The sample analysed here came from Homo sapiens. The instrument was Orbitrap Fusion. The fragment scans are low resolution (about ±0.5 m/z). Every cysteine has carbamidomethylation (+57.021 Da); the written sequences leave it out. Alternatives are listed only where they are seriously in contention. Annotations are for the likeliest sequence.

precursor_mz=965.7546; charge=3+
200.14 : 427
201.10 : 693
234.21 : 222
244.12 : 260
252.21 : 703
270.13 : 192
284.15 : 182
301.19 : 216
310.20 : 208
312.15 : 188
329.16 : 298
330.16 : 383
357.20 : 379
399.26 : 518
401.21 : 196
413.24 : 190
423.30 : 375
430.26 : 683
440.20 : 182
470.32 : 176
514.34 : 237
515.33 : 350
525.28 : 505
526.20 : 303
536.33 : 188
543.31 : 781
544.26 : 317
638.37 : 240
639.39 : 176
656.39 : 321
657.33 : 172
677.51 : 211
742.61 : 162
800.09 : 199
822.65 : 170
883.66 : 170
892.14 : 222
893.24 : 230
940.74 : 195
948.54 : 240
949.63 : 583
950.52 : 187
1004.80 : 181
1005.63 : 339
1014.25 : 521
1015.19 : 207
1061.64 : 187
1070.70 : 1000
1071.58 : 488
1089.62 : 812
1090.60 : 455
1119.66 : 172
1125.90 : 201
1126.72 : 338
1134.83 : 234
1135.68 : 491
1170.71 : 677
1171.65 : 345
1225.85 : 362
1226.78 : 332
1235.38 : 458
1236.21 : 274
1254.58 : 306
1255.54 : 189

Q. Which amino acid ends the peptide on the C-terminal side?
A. The residue is lysine (K).

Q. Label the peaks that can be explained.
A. b(3) (200.14), y(2)-H2O (234.21), y(2) (252.21), a(4) (301.19), b(4) (329.16), y(3) (399.26), b(5)-H2O (440.20), y(4) (514.34), y(12)^2 (742.61), y(13)^2 (800.09), y(15)-H3PO4^2 (892.14), y(16)-H3PO4^2 (949.63), y(9) (1089.62), y(9) iso1 (1090.60), y(18)^2 (1119.66), y(20)-H3PO4^2 (1170.71), y(10) (1225.85), y(10) iso1 (1226.78)

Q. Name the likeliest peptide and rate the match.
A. GAAEEAELEDS[+79.9663]DDEEK[+8.0142]PVK[+8.0142]QDDFPK[+8.0142], 0.99

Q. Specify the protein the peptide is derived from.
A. Tuftelin-interacting protein 11 (TFIP11, Q9UBB9), residues 88 to 112.

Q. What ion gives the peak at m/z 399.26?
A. The peak at m/z 399.26 is the ion y(3), which here means the last 3 residues (FPK), charge 1+.

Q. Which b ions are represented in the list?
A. b3 and b4.

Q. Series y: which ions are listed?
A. y2, y3, y4, y9, y10, y12, y13 and y18.